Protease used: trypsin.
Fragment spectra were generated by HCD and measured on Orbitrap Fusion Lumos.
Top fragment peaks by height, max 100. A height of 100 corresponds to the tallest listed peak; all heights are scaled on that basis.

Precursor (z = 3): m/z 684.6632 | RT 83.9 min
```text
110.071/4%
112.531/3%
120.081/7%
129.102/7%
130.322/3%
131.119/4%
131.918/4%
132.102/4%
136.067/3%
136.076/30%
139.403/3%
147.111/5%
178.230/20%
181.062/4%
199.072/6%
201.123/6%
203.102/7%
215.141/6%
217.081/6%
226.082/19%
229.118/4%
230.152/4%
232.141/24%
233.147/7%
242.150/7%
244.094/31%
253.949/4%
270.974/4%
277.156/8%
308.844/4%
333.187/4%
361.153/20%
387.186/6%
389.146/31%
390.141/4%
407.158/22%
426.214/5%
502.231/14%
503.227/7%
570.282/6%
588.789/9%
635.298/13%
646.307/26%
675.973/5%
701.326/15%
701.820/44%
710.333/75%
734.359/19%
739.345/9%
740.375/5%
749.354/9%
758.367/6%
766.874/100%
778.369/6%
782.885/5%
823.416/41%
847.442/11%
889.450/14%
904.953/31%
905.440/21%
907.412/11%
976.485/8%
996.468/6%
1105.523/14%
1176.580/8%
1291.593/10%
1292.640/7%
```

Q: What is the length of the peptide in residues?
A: 17 residues in total.

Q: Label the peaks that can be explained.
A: {"y2 +GR": 232.141, "y5 +C[Carbamidomethyl]KD": 635.298, "y6 +V": 734.359, "y7 +I": 847.442, "y8 +E": 976.485, "y9 +E": 1105.523, "y10 +A": 1176.580, "y10 2+": 588.789, "y11 +D": 1291.593, "y11 2+": 646.307, "y12 2+ +Q": 710.333, "y13 2+ +I": 766.874, "y14 2+ +L": 823.416, "y15 2+ +Y": 904.953, "b2 +EN": 244.094, "b3 +Y": 407.158, "y12-H2O 2+": 701.326, "y12-NH3 2+": 701.820, "y13-NH3 2+": 758.367, "b2-H2O": 226.082, "b3-H2O": 389.146, "b4-H2O": 502.231, "internal IQ": 242.150, "internal YL": 277.156, "internal VC[Carbamidomethyl]KD": 503.227, "imm Y": 136.076}

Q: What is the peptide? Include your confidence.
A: ENYLIQDAEEIVC[Carbamidomethyl]KDGR
Match confidence: 0.99
Alternative assignments: none

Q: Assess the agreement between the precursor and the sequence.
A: A theoretical m/z of 684.6616 puts the error at +2.3 ppm.

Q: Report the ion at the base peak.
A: Assignment for m/z 766.874: y13 2+, i.e. the last 13 residues (IQDAEEIVCKDGR), charge 2+.

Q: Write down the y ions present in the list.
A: y2, y5, y6, y7, y8, y9, y10, y11, y12, y13, y14 and y15.

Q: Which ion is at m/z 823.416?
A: Peak at m/z 823.416, assigned y14 2+: the last 14 residues (LIQDAEEIVCKDGR), charge 2+.